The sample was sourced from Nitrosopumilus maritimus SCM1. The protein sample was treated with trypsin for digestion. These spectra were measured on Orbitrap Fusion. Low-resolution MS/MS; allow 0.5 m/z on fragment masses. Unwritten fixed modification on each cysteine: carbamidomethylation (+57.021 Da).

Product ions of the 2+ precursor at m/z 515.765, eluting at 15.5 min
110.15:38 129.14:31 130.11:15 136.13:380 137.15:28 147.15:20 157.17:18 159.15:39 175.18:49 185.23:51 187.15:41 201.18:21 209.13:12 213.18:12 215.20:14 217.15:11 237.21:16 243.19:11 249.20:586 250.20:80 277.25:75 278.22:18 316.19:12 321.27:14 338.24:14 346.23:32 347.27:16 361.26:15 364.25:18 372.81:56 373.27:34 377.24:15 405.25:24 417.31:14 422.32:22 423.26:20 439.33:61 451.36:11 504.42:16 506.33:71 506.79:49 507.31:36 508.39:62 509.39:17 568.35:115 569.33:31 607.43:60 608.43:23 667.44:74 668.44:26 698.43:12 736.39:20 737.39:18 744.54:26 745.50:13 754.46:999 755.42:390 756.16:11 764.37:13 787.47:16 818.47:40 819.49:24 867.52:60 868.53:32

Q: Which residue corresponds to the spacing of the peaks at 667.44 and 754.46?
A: That is a gap of 87.02, so it matches serine (S) (residue mass 87.03).

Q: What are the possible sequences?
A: YISVETYR
Probability: 0.99

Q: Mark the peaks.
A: 175.18 -> y1 | 439.33 -> y3 | 568.35 -> y4 | 667.44 -> y5 | 754.46 -> y6 | 867.52 -> y7 | 277.25 -> b2 | 422.32 -> y3-17 | 736.39 -> y6-18 | 346.23 -> b3-18 | 249.20 -> a2 | 506.79 -> prec-18^2 | 569.33 -> y4 isotope | 668.44 -> y5 isotope | 755.42 -> y6 isotope | 868.53 -> y7 isotope

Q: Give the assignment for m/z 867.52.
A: Ion: y7. m/z: 867.52. Corresponds to the last 7 residues (ISVETYR), charge 1+.